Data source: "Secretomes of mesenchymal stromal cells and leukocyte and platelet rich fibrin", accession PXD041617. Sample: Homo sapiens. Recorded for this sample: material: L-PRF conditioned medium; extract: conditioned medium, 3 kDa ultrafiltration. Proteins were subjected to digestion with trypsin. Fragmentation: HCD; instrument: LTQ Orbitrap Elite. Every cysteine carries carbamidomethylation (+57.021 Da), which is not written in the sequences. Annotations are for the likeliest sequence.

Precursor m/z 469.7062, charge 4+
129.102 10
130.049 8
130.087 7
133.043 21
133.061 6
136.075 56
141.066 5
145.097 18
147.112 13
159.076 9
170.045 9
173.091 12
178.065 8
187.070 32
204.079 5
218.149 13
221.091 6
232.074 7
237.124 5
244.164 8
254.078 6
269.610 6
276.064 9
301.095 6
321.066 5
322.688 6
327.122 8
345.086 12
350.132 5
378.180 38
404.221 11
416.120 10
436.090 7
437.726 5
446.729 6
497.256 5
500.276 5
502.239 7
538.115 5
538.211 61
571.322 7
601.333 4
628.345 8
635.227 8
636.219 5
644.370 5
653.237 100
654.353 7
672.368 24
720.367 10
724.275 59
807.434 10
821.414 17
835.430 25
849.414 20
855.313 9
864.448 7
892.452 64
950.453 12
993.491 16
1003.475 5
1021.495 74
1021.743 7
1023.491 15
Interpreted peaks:
129.102,y1-H2O+
130.087,y1-NH3+
133.043,imm C(cam)
136.075,imm Y
145.097,a2+
147.112,y1+
159.076,int GE-CO
173.091,b2+
187.070,int GE
204.079,int CA-CO
218.149,y2+
221.091,int YG
232.074,int CA
269.610,y4++
276.064,int DC
321.066,int CC
327.122,y5++
350.132,int YGE
378.180,y3+
437.726,b8-H2O++
446.729,b8++
538.211,y4+
571.322,b5+
635.227,y5-H2O+
644.370,a6+
653.237,y5+
654.353,b6-H2O+
672.368,b6+
724.275,y6+
807.434,a7+
835.430,b7+
855.313,y7+
892.452,b8+
1003.475,b9-H2O+
1021.495,b9+
Rank 1: ATLRETYGEMADCCAK - 99%
PTMs: only the fixed ones
Chemical formula: C75H122N22O28S3
Calculated mass: 1874.7961 Da
Precursor mass error: -0.2 ppm
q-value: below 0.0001
Protein match: Albumin (ALB, P02768)
Species: Homo sapiens
Precursor neutral mass: 1874.796 Da
Order not shown by the fragments: A1-T2, L3-E5